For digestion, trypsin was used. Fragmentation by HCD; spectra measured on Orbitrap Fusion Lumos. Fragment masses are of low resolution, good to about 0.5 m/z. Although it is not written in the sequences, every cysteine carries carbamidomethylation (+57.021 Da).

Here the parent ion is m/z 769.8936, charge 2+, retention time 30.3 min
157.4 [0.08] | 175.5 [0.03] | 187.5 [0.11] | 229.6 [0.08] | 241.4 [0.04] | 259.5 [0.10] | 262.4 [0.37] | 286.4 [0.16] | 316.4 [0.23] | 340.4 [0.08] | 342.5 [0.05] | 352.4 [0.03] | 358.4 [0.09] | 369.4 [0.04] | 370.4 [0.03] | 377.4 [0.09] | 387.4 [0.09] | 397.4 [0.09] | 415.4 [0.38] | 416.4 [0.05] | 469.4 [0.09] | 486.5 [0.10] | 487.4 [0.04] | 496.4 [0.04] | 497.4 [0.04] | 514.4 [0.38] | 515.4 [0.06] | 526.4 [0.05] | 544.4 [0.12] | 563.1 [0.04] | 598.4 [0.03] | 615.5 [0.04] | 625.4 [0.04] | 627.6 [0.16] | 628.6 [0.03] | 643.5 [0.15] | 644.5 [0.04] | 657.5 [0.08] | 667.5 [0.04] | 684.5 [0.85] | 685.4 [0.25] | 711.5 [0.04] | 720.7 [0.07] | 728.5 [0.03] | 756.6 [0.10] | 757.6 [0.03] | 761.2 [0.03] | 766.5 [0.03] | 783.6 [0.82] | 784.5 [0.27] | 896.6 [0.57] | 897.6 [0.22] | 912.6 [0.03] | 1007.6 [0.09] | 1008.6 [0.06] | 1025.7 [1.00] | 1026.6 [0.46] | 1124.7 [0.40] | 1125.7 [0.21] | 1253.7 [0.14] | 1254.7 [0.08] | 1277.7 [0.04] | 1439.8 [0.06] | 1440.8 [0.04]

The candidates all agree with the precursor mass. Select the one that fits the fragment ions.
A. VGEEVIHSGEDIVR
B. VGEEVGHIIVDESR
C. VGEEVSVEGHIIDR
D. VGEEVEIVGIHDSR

The answer is D, VGEEVEIVGIHDSR.

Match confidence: 0.99
Ion assignments: 262.4 is y2 | 286.4 is b3 | 377.4 is y3 | 387.4 is a4 | 397.4 is b4-H2O | 415.4 is b4 | 416.4 is b4+i | 486.5 is a5 | 514.4 is y4 or b5 | 563.1 is y10(2+) | 615.5 is a6 | 625.4 is b6-H2O | 627.6 is y5 | 628.6 is y5+i | 643.5 is b6 | 644.5 is b6+i | 667.5 is y6-NH3 | 684.5 is y6 | 685.4 is y6+i | 711.5 is y13-H2O(2+) | 720.7 is y13(2+) | 728.5 is a7 | 756.6 is b7 | 757.6 is b7+i | 761.2 is precursor-H2O(2+) | 766.5 is y7-NH3 | 783.6 is y7 | 784.5 is y7+i | 896.6 is y8 | 897.6 is y8+i | 912.6 is b9 | 1007.6 is b10-H2O or y9-H2O | 1025.7 is y9 | 1026.6 is y9+i | 1124.7 is y10 | 1125.7 is y10+i | 1253.7 is y11 | 1254.7 is y11+i | 1277.7 is b12 | 1439.8 is y13 | 1440.8 is y13+i